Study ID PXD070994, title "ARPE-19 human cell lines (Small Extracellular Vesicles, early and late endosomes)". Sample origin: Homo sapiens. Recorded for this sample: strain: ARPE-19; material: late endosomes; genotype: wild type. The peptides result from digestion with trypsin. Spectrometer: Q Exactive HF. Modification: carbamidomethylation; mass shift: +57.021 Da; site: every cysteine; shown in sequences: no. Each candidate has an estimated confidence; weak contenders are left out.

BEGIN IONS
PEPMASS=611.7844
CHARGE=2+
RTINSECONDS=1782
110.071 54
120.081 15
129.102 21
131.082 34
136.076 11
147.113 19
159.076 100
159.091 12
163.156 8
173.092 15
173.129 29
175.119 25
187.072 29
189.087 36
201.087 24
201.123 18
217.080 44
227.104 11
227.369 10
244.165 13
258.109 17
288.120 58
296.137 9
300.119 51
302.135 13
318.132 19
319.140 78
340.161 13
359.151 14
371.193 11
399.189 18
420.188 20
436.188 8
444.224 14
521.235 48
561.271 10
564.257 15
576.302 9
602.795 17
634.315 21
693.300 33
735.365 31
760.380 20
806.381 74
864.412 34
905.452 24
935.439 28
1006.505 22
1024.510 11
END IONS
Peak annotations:
mz,ion
110.071,imm. H
131.082,a2
136.076,imm. Y
159.076,b2
173.092,int(EA-CO)
187.072,int(GE)
201.087,int(EA)
258.109,int(GEA)
288.120,b3
302.135,int(AET)
319.140,y2
340.161,int(TTH)
359.151,b4
420.188,y3
521.235,y4
634.315,y5
735.365,y6
864.412,y7
935.439,y8
Rank 1: TGEAETITTHY
Probability correct: 0.99
Chemical formula: C52H79N13O21; Calculated mass: 1221.5513 Da; Precursor error: +2.4 ppm; Bond coverage: 8 of 10; Measured neutral mass: 1221.554 Da; Peptide ends: one end was not made by the enzyme; Stretches of unproven order: T1-G2, H10-Y11